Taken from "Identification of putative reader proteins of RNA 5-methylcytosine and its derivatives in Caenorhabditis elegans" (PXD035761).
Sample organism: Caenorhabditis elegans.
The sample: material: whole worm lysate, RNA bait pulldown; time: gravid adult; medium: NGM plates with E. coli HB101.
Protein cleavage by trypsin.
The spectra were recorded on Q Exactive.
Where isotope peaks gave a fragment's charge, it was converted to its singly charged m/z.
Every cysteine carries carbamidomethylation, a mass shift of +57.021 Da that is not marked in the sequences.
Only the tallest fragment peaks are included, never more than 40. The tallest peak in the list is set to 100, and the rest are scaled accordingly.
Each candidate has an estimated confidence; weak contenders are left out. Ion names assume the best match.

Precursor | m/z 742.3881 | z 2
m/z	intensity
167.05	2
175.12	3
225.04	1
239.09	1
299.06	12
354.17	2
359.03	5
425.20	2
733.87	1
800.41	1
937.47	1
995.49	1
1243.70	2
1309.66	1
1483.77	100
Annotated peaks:
y1+ 175.12
b3+ 354.17
b4+ 425.20
parent-NH3++ 733.87
y6-NH3+ 800.41
b8+ 937.47
y10+ 1243.70
b11+ 1309.66
parent+ 1483.77
Shortlist:
- [Gln->pyro-Glu]-QEIAEINRMIQR (90%)
Mods: cyclisation to pyroglutamate on the N-terminus; Chemical formula: C62H106N20O20S; Intensity explained: 83%; Bonds covered: 5 of 11; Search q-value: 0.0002